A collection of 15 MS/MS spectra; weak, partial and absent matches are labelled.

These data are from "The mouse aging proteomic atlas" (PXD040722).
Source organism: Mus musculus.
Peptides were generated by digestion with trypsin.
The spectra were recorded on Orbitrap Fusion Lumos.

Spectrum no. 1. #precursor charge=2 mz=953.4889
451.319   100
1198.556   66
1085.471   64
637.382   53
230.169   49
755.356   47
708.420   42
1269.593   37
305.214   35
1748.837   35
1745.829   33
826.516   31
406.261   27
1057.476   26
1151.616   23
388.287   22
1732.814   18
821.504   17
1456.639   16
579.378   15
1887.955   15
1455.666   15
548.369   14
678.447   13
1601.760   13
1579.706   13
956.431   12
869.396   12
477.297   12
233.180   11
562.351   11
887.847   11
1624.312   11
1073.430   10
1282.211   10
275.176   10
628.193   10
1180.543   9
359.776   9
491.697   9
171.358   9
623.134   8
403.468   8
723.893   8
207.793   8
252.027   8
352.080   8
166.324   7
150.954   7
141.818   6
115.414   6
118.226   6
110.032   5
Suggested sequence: (tmtpro)-TAM(diox)DNSEIAGEK(tmtpro)
Chance of being right: 90%
Explained intensity: 56%
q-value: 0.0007
Species: Mus musculus
Peak identities: 305.214 = cleaved tag, 406.261 = b1+, 451.319 = y1+, 477.297 = b2+, 562.351 = y2-H2O+, 637.382 = y3+, 708.420 = y4+, 755.356 = b4+, 821.504 = y5+, 869.396 = b5+, 956.431 = b6+, 1057.476 = a7+, 1085.471 = b7+, 1151.616 = y8+, 1180.543 = b8-H2O+, 1198.556 = b8+, 1269.593 = b9+, 1455.666 = b11+

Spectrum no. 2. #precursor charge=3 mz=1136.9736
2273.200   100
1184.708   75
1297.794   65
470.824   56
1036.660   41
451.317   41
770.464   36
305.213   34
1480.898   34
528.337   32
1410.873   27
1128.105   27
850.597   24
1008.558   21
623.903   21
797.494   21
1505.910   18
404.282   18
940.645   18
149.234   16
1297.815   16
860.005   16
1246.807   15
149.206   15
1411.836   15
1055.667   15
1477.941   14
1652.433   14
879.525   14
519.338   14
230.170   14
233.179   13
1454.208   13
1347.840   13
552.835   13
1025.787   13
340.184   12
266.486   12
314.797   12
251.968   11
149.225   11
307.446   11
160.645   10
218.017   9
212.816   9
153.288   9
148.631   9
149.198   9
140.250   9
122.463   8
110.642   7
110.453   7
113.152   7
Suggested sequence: [+304.2071]-LK[+304.2071]GEPLTASPDC[+45.9877]EIIEDGK[+304.2071]K[+304.2071] at M+3
Chance of being right: 90%
Species: Mus musculus
Peak identities: 305.213 = cleaved tag, 340.184 = internal-EPL, 451.317 = y1+, 470.824 = y3++, 519.338 = y4-H2O++, 528.337 = y4++, 623.903 = b6++, 770.464 = y8++, 850.597 = b2+, 940.645 = y3+, 1036.660 = b4+, 1055.667 = y4+, 1128.105 = y15-H2O++, 1184.708 = y5+, 1246.807 = b6+, 1297.794 = y6+, 1347.840 = b7+, 1410.873 = y7+, 1505.910 = b9+, 2273.200 = y15+

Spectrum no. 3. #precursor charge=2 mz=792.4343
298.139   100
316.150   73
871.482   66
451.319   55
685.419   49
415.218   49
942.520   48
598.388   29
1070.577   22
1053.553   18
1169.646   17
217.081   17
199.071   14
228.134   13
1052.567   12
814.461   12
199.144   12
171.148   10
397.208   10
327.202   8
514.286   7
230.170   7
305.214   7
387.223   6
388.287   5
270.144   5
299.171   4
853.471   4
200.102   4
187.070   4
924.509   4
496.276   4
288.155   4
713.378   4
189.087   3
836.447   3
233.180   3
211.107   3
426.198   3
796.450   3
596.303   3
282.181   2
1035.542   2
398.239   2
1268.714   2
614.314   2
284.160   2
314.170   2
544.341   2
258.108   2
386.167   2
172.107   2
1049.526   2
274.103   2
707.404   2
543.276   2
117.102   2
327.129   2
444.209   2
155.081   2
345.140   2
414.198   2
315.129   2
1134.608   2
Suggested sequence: DTVVVQAGESFK(tmtpro)
Chance of being right: 99%
Explained intensity: 92%
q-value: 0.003
Species: Mus musculus
Peak identities: 171.148 = internal-VV-CO, 172.107 = internal-QA-CO, 187.070 = internal-GE, 189.087 = a2+, 199.071 = b2-H2O+, 199.144 = internal-VV, 200.102 = internal-QA, 217.081 = b2+, 228.134 = internal-VQ, 258.108 = internal-AGE, 274.103 = internal-GES, 288.155 = a3+, 298.139 = b3-H2O+, 299.171 = internal-VQA, 305.214 = cleaved tag, 316.150 = b3+, 327.202 = internal-VVQ, 345.140 = internal-AGES, 386.167 = internal-QAGE, 387.223 = a4+, 397.208 = b4-H2O+, 398.239 = internal-VVQA, 415.218 = b4+, 451.319 = y1+, 496.276 = b5-H2O+, 514.286 = b5+, 598.388 = y2+, 685.419 = y3+, 713.378 = b7+, 796.450 = y4-H2O+, 814.461 = y4+, 853.471 = y5-H2O+, 871.482 = y5+, 924.509 = y6-H2O+, 942.520 = y6+, 1052.567 = y7-H2O+, 1053.553 = y7-NH3+, 1070.577 = y7+, 1169.646 = y8+, 1268.714 = y9+

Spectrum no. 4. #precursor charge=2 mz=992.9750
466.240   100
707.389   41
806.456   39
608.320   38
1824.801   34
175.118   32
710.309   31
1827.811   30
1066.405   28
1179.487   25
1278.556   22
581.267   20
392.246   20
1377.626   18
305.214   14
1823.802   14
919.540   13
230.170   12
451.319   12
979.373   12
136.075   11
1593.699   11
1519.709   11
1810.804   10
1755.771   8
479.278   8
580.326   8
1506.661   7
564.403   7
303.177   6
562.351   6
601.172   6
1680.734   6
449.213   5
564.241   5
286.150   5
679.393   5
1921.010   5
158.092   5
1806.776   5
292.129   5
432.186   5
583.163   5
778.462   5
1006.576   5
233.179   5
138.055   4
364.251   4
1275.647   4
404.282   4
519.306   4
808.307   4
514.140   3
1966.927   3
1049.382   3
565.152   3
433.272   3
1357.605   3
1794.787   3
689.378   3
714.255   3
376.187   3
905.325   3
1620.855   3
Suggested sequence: (tmtpro)-SSEVVLSGD(-h2o)DEDYQR
Chance of being right: 80%
Could also be: (tmtpro)-SSEVVLSGDD(-h2o)EDYQR (10%)
The site of the modification is ambiguous.
Species: Mus musculus
Peak identities for the leading candidate: 136.075 = Imm-Y, 158.092 = y1-NH3+, 175.118 = y1+, 286.150 = y2-NH3+, 292.129 = internal-YQ, 303.177 = y2+, 305.214 = cleaved tag, 364.251 = a1+, 392.246 = b1+, 449.213 = y3-NH3+, 466.240 = y3+, 479.278 = b2+, 564.241 = y4-NH3+, 580.326 = a3+, 581.267 = y4+, 608.320 = b3+, 679.393 = a4+, 689.378 = b4-H2O+, 707.389 = b4+, 710.309 = y5+, 778.462 = a5+, 806.456 = b5+, 808.307 = y6-NH3+, 905.325 = y7-NH3+, 919.540 = b6+, 979.373 = y8+, 1006.576 = b7+, 1049.382 = y9-NH3+, 1066.405 = y9+, 1179.487 = y10+, 1275.647 = b10+, 1278.556 = y11+, 1377.626 = y12+, 1506.661 = y13+, 1519.709 = b12+, 1593.699 = y14+

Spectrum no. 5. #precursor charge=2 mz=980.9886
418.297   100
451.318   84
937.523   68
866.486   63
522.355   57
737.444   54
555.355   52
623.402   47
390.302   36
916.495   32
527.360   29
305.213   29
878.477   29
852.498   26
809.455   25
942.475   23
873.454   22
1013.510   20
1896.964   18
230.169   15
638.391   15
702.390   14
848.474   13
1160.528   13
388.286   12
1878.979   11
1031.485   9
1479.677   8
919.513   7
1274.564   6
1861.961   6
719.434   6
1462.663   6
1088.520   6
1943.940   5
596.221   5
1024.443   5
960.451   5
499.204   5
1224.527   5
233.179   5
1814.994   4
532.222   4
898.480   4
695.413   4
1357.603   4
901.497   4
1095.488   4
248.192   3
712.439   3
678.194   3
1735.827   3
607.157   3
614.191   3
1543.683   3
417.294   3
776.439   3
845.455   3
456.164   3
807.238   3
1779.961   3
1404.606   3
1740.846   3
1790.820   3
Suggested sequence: [+304.2071]-IHM[+15.9949]GNC[+47.9847]AENTAK[+304.2071]
Chance of being right: 40%
Peak identities: 305.213 = cleaved tag, 390.302 = a1+, 418.297 = b1+, 451.318 = y1+, 456.164 = internal-HM[+15.9949]GN, 522.355 = y2+, 527.360 = a2+, 555.355 = b2+, 623.402 = y3+, 638.391 = b3-CH4SO+, 695.413 = b4-CH4SO+, 702.390 = b3+, 719.434 = y4-H2O+, 737.444 = y4+, 809.455 = b5-CH4SO+, 845.455 = a5+, 848.474 = y5-H2O+, 866.486 = y5+, 873.454 = b5+, 919.513 = y6-H2O+, 937.523 = y6+, 960.451 = b6-CH4SO+, 1024.443 = b6+, 1031.485 = b7-CH4SO+, 1088.520 = y7+, 1095.488 = b7+, 1160.528 = b8-CH4SO+, 1224.527 = b8+, 1274.564 = b9-CH4SO+, 1479.677 = y11-CH4SO+, 1543.683 = y11+

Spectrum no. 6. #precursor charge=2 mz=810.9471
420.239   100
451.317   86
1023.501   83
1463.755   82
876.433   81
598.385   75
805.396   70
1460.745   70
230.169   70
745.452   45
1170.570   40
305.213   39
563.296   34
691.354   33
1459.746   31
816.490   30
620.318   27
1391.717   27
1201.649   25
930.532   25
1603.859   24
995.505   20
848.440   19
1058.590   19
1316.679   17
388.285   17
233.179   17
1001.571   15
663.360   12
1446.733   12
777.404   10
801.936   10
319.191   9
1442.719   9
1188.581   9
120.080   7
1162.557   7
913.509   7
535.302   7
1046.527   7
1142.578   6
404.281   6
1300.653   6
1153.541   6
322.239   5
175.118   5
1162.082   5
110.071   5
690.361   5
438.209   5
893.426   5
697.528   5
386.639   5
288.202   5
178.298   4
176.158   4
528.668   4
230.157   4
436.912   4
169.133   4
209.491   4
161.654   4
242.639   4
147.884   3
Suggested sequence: (tmtpro)-DE(me)GANAFFK(tmtpro)
Chance of being right: 90%
Explained intensity: 64%
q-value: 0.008
Species: Mus musculus
Peak identities: 120.080 = Imm-F, 305.213 = cleaved tag, 420.239 = b1+, 451.317 = y1+, 535.302 = a2+, 563.296 = b2+, 598.385 = y2+, 620.318 = b3+, 663.360 = a4+, 691.354 = b4+, 745.452 = y3+, 777.404 = a5+, 801.936 = precursor-H2O++, 805.396 = b5+, 816.490 = y4+, 848.440 = a6+, 876.433 = b6+, 913.509 = y5-NH3+, 930.532 = y5+, 995.505 = a7+, 1001.571 = y6+, 1023.501 = b7+, 1058.590 = y7+, 1142.578 = a8+, 1153.541 = b8-NH3+, 1170.570 = b8+, 1201.649 = y8+

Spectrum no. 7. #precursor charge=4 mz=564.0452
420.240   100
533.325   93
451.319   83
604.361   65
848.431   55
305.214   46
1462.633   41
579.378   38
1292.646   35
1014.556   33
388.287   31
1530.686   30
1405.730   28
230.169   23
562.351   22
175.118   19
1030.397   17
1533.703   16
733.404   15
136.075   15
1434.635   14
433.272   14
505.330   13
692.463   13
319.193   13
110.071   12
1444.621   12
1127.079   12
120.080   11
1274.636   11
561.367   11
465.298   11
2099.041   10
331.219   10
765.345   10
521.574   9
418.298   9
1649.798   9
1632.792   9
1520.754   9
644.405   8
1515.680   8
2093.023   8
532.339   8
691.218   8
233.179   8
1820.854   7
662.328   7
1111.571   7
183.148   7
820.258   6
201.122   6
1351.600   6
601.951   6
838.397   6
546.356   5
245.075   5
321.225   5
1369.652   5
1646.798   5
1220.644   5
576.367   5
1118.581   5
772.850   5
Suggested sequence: (tmtpro)-DLAEDLYDGQVLQK(tmtpro) plus a calcium ion in place of two protons (+37.947 Da), site not determined
Chance of being right: 90%
Species: Mus musculus
Peak identities: 136.075 = Imm-Y, 245.075 = internal-ED, 305.214 = cleaved tag, 420.240 = b1+, 451.319 = y1+, 505.330 = a2+, 533.325 = b2+, 561.367 = y2-H2O+, 562.351 = y2-NH3+, 576.367 = a3+, 579.378 = y2+, 604.361 = b3+, 692.463 = y3+, 733.404 = b4+, 848.431 = b5+, 1111.571 = y7-H2O+, 1127.079 = precursor++, 1274.636 = y8-H2O+, 1292.646 = y8+, 1405.730 = y9+, 1434.635 = a10+, 1444.621 = b10-H2O+, 1462.633 = b10+, 1520.754 = y10+, 1649.798 = y11+

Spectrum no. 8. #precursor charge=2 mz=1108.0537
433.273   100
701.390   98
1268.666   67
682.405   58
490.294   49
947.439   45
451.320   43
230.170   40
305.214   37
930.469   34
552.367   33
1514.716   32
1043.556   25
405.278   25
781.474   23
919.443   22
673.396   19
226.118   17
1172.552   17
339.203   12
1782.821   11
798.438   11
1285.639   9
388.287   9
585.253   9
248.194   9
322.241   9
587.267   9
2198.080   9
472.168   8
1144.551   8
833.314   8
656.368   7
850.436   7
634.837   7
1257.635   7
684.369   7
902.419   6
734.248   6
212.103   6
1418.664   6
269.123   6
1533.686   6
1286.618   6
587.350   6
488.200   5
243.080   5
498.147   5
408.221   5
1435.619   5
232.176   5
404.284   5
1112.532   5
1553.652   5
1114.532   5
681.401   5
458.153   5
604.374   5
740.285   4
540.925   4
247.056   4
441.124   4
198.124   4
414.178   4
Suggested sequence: none found

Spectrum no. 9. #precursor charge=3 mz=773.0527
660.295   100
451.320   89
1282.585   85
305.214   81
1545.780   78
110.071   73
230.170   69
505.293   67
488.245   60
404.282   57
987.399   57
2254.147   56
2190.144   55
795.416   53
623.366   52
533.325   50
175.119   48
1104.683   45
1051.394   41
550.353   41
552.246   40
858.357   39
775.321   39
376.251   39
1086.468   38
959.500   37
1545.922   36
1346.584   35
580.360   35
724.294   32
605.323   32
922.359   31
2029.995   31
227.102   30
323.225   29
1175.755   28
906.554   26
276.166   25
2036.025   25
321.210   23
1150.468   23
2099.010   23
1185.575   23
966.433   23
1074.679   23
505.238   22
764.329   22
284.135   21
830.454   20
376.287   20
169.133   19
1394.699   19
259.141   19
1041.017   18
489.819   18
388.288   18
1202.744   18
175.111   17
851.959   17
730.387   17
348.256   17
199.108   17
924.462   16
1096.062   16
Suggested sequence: (tmtpro)-AEPEVEPEAHEGDGDK(tmtpro)
Chance of being right: 99%
Explained intensity: 23%
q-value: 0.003
Species: Mus musculus
Peak identities: 110.071 = Imm-H, 305.214 = cleaved tag, 348.256 = a1+, 376.251 = b1+, 451.320 = y1+, 505.293 = b2+, 623.366 = y3+, 795.416 = y5+, 830.454 = b5+, 924.462 = y6+, 959.500 = b6+

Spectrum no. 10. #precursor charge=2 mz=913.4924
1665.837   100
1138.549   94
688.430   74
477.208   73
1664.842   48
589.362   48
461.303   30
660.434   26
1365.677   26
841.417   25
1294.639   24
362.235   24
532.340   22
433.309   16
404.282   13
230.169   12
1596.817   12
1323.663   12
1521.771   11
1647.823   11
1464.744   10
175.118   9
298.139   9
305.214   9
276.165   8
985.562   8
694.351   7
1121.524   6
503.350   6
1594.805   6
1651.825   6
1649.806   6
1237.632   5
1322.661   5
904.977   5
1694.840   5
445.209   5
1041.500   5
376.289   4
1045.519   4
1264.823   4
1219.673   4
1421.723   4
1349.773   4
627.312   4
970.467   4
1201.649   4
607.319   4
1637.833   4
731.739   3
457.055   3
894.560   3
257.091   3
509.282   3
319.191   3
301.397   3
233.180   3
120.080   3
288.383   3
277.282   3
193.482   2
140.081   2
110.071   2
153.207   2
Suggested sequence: (tmtpro)-GVAGVPAEFSIW(diox)TR
Chance of being right: 90%
Explained intensity: 64%
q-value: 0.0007
Species: Mus musculus
Peak identities: 120.080 = Imm-F, 175.118 = y1+, 276.165 = y2+, 298.139 = internal-PAE, 305.214 = cleaved tag, 362.235 = b1+, 433.309 = a2+, 445.209 = internal-PAEF, 461.303 = b2+, 477.208 = y3-NH3+, 532.340 = b3+, 589.362 = b4+, 607.319 = y4+, 660.434 = a5+, 688.430 = b5+, 694.351 = y5+, 841.417 = y6+, 904.977 = precursor-NH3++, 970.467 = y7+, 985.562 = b8+, 1041.500 = y8+, 1121.524 = y9-NH3+, 1138.549 = y9+, 1201.649 = b10-H2O+, 1294.639 = y11+, 1365.677 = y12+, 1464.744 = y13+

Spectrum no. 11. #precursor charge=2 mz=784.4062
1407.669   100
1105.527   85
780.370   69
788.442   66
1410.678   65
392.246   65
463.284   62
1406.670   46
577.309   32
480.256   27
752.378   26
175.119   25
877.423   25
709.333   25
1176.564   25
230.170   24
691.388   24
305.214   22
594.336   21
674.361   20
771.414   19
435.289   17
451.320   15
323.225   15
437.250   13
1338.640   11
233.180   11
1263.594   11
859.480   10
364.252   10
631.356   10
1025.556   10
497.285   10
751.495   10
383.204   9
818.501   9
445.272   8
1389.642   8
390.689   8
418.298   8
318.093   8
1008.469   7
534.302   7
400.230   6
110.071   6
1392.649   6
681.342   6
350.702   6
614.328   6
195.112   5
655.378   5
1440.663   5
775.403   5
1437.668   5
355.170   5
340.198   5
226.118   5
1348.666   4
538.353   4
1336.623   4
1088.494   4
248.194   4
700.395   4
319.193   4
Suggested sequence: [+304.2071]-SAPC[+45.9877]APPPPPQR
Chance of being right: 90%
Species: Mus musculus
Peak identities: 175.119 = y1+, 195.112 = internal-PP, 226.118 = internal-PQ, 305.214 = cleaved tag, 318.093 = internal-APC[+45.9877], 364.252 = a1+, 383.204 = y3-NH3+, 392.246 = b1+, 400.230 = y3+, 435.289 = a2+, 445.272 = b2-H2O+, 463.284 = b2+, 480.256 = y4-NH3+, 497.285 = y4+, 577.309 = y5-NH3+, 594.336 = y5+, 614.328 = internal-PPPPPQ, 674.361 = y6-NH3+, 681.342 = a4+, 691.388 = y6+, 709.333 = b4+, 752.378 = a5+, 771.414 = y7-NH3+, 775.403 = precursor-H2O++, 780.370 = b5+, 788.442 = y7+, 859.480 = y8+, 877.423 = b6+, 1008.469 = y9+, 1088.494 = y10-NH3+, 1105.527 = y10+, 1176.564 = y11+

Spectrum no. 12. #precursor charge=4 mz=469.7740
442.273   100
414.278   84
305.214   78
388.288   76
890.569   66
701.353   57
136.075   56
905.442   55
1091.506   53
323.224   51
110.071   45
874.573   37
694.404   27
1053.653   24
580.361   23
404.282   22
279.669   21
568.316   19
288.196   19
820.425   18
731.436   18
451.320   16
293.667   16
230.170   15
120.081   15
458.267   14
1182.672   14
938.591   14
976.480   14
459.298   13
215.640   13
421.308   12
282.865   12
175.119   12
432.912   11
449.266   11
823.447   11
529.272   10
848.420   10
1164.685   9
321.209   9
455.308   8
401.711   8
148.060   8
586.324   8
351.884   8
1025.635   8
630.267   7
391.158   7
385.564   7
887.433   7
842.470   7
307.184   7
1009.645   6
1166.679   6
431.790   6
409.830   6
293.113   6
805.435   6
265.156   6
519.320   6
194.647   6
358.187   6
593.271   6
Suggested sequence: (tmtpro)-H(ox)K(tmtpro)YENK(tmtpro)E
Chance of being right: 75%
Peak identities: 110.071 = Imm-H, 136.075 = Imm-Y, 148.060 = y1+, 305.214 = cleaved tag, 351.884 = b3+++, 432.912 = b5+++, 458.267 = b1+, 580.361 = y2+, 694.404 = y3+, 805.435 = y4-H2O+, 823.447 = y4+, 890.569 = b2+, 1025.635 = a3+, 1182.672 = b4+

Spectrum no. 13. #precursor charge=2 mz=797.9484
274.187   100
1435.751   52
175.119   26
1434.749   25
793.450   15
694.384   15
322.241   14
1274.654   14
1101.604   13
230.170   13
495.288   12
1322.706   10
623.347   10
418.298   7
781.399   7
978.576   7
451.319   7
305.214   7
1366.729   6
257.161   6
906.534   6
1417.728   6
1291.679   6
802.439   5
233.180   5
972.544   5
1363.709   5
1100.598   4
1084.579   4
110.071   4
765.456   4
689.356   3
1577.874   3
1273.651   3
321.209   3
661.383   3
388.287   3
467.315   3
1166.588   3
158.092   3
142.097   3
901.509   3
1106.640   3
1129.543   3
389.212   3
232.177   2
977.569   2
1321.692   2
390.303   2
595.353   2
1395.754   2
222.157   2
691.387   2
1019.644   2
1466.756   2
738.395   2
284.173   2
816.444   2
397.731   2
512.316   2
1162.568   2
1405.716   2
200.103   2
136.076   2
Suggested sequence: (tmtpro)-W(kyn)QAVLAQTDVR
Chance of being right: 90%
Explained intensity: 47%
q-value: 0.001
Species: Mus musculus
Peak identities: 158.092 = y1-NH3+, 175.119 = y1+, 200.103 = internal-QA, 257.161 = y2-NH3+, 274.187 = y2+, 305.214 = cleaved tag, 389.212 = y3+, 495.288 = b1+, 595.353 = a2+, 623.347 = b2+, 689.356 = y6+, 694.384 = b3+, 765.456 = a4+, 793.450 = b4+, 802.439 = y7+, 901.509 = y8+, 906.534 = b5+, 972.544 = y9+, 977.569 = b6+, 1100.598 = y10+, 1321.692 = b9+

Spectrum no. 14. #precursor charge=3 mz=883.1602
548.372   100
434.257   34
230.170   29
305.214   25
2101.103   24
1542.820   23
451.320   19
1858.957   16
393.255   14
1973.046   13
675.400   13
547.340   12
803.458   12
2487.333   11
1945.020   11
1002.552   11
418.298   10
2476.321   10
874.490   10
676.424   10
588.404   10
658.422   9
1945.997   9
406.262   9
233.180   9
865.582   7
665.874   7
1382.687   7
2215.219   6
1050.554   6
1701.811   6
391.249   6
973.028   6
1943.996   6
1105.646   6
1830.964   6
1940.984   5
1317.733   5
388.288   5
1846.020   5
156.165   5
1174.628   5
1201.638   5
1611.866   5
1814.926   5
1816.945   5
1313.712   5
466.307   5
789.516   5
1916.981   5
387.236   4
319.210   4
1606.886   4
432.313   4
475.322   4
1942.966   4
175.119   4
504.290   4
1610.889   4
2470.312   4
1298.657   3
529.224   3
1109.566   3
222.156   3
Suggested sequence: (tmtpro)-ELQQAQTARPDSTQIQPK(tmtpro)
Chance of being right: 99%
Explained intensity: 53%
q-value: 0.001
Species: Mus musculus
Peak identities: 305.214 = cleaved tag, 406.262 = a1+, 434.257 = b1+, 451.320 = y1+, 529.224 = internal-PDSTQ, 547.340 = b2+, 548.372 = y2+, 658.422 = y3-H2O+, 665.874 = b9++, 675.400 = b3+, 789.516 = y4+, 803.458 = b4+, 874.490 = b5+, 1002.552 = b6+, 1050.554 = b16++, 1105.646 = y7+, 1174.628 = b8+, 1313.712 = b9-NH3+, 1317.733 = y9+, 1542.820 = b11+, 1830.964 = a14+, 1858.957 = b14+

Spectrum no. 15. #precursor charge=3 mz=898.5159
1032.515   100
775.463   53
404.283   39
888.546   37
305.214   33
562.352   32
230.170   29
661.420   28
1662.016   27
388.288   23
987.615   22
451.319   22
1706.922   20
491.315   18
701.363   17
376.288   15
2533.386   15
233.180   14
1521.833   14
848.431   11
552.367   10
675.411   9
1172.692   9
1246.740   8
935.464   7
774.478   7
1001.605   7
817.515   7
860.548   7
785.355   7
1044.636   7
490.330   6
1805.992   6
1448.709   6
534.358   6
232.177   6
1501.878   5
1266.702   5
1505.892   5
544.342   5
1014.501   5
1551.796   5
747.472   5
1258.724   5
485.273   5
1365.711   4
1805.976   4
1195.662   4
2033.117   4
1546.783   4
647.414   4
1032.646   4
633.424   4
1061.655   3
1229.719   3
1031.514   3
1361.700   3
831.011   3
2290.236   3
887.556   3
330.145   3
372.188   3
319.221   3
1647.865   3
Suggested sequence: [+304.2071]-VSAVNIVGQGK[+304.2071]PSFC[+45.9877]TK[+304.2071]
Chance of being right: 90%
Species: Mus musculus
Peak identities: 305.214 = cleaved tag, 372.188 = internal-SAVN, 376.288 = a1+, 404.283 = b1+, 451.319 = y1+, 490.330 = internal-GK[+304.2071], 491.315 = b2+, 534.358 = a3+, 544.342 = b3-H2O+, 552.367 = y2+, 562.352 = b3+, 633.424 = a4+, 661.420 = b4+, 675.411 = internal-GQGK[+304.2071], 701.363 = y3+, 747.472 = a5+, 775.463 = b5+, 848.431 = y4+, 860.548 = a6+, 888.546 = b6+, 935.464 = y5+, 987.615 = b7+, 1014.501 = y6-H2O+, 1032.515 = y6+, 1044.636 = b8+, 1172.692 = b9+, 1229.719 = b10+, 1521.833 = y8+, 1662.016 = b11+, 1706.922 = y10+, 1805.992 = y11+, 2033.117 = y13+, 2290.236 = y16+